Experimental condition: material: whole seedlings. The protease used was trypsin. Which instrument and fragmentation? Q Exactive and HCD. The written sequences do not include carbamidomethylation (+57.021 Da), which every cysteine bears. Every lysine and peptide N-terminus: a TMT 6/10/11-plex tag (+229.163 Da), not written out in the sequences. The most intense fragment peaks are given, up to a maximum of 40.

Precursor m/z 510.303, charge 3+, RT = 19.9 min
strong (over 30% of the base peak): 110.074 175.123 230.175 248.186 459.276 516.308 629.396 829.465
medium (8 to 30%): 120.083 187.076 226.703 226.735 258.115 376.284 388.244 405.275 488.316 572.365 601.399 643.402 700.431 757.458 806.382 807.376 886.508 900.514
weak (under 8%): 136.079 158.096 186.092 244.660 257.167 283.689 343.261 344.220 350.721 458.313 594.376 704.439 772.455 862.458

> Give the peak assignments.
b3 at 516.308, b4 at 629.396, whole tag at 230.175, y4 at 459.276, y1 at 175.123, y8 at 829.465, y6 at 643.402, y5 at 572.365, b2 at 388.244, b6 at 757.458, b5 at 700.431, int(GE) at 187.076, int(AGE) at 258.115, y9 at 900.514, a4 at 601.399, a3 at 488.316, b7 at 886.508, y2-NH3 at 257.167, y7 at 772.455, int(AN) at 186.092, y1-NH3 at 158.096

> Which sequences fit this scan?
GTQLAGEAIANVR [99%]